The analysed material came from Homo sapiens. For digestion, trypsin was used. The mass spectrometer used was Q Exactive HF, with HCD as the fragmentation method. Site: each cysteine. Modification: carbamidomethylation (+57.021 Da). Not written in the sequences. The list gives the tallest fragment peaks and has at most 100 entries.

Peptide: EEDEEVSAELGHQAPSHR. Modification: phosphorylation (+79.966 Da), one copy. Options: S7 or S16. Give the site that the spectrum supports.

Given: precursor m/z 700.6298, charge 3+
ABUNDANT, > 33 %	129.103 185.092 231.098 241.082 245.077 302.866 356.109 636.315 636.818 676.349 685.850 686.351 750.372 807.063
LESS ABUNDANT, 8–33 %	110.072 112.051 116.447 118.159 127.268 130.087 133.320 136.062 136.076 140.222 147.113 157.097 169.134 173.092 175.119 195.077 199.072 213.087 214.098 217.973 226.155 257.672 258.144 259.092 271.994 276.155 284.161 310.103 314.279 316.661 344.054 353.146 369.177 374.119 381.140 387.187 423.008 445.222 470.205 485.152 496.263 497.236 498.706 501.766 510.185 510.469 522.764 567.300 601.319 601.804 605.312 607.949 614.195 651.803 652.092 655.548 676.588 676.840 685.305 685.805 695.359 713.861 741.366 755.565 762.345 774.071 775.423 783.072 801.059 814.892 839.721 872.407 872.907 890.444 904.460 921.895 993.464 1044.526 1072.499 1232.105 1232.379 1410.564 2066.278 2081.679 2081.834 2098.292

The modification is located at S7, i.e. EEDEEVS[Phospho]AELGHQAPSHR. A fit to y4 at 496.263, y5 at 567.300 and y6 at 695.359 is obtained with S7 and not with S16.

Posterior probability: 0.99
Fragment assignments:
* 175.119 = y1
* 496.263 = y4
* 567.300 = y5
* 695.359 = y6
* 445.222 = y8^2+
* 501.766 = y9^2+
* 601.804 = y11^2+
* 685.305 = y12^2+
* 259.092 = b2
* 374.119 = b3
* 872.407 = y8-NH3
* 636.315 = y12-H3PO4^2+
* 685.850 = y13-H3PO4^2+
* 750.372 = y14-H3PO4^2+
* 814.892 = y15-H3PO4^2+
* 241.082 = b2-H2O
* 356.109 = b3-H2O
* 485.152 = b4-H2O
* 614.195 = b5-H2O
* 231.098 = a2
* 110.072 = imm H
* 636.818 = y12-H3PO4^2+ iso1
* 685.805 = y12^2+ iso1
* 686.351 = y13-H3PO4^2+ iso1